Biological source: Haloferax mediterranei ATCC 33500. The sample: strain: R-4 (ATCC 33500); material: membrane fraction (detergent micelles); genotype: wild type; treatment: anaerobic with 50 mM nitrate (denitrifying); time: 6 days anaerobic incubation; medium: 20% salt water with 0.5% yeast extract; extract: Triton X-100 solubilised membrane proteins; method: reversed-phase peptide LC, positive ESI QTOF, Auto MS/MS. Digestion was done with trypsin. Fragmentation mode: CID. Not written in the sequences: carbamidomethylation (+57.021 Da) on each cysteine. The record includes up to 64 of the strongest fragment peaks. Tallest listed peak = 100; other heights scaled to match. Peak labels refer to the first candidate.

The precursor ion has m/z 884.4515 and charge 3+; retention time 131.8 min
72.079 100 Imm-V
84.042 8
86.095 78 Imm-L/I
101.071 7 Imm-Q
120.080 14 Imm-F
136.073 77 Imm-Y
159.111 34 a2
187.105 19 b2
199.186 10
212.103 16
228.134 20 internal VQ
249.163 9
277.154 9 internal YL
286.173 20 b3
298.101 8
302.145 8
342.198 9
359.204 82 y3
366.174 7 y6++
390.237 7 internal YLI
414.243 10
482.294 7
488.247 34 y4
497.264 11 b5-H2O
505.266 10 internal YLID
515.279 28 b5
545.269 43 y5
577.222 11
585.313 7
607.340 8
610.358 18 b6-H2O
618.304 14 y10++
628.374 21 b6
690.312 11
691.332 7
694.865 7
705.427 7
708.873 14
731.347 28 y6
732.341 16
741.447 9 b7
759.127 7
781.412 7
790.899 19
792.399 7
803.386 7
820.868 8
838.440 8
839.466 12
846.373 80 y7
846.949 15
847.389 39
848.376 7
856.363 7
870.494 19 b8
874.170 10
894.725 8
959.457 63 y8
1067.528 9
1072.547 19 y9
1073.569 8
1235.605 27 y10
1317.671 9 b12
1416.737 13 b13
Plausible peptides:
- SVVQTLLEQGFDVYLIDWGEPSR (confidence 99%)
Theoretical neutral mass: 2650.3279 Da
Intensity explained: 72%
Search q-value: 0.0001
Protein: Poly(3-hydroxyalkanoate) polymerase subunit PhaC (phaC, I3R9Z4)
Protein positions: 91-113
Protein's organism: Haloferax mediterranei